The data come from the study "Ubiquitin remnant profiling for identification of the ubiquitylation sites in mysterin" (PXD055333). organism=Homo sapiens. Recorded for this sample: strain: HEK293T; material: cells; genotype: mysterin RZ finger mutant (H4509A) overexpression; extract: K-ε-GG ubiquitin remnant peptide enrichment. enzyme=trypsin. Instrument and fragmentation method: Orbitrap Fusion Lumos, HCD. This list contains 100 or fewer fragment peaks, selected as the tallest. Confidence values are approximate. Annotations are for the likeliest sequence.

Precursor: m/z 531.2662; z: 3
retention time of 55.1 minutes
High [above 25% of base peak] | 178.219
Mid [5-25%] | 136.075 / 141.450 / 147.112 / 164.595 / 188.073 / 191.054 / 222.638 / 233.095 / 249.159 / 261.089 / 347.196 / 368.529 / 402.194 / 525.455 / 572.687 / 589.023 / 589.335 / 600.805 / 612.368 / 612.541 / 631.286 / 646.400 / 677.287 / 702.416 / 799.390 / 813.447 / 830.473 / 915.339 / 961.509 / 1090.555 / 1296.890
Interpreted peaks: {"y(1)": 147.112, "y(3)": 347.196, "y(4)": 589.335, "y(5)": 702.416, "y(6)": 830.473, "y(7)": 961.509, "y(8)": 1090.555, "b(2)": 261.089, "b(5)": 631.286, "y(6)-17": 813.447, "y(9)-18^2+": 600.805, "a(2)": 233.095}
Leading candidate: MEIQEMQLK(+114.04)EAK (likely, 65%); or MELQEMQLK(+114.04)EAK (unlikely, 30%)